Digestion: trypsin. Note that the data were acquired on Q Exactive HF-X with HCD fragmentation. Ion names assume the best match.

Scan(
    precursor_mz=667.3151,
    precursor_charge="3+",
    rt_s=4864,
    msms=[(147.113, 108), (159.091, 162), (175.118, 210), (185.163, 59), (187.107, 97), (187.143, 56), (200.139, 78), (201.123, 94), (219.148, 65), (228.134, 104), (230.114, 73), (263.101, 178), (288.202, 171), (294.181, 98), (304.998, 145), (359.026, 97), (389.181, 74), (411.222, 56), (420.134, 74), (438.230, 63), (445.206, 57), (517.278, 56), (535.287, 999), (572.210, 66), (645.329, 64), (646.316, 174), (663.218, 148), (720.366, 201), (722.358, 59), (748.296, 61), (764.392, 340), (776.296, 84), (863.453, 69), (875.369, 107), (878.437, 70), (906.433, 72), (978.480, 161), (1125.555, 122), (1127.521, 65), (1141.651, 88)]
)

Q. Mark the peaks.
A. y1 (147.11), y2 (294.18), y4 (438.23), y5 (535.29), y7 (764.39), y8 (863.45), y9 (978.48), y10 (1125.56), b6 (663.22), b7 (776.30), b8 (875.37), y5-18 (517.28), y6-18 (645.33), y6-17 (646.32), int. VT (201.12), int. TQ (230.11), int. FD (263.10), int. PGSF (389.18), int. C(+57.02)C(+57.02)V (420.13)

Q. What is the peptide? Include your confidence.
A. {"GADC(+57.02)C(+57.02)VLVFDVTQPGSFK": "high, 99%"}

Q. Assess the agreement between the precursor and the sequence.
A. Error in ppm: +2.8 (calculated m/z 667.3133).

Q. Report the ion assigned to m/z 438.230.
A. The peak at m/z 438.230 is assigned to y4, which represents the last 4 residues (GSFK), charge 1+.

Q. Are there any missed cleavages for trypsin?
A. No, none.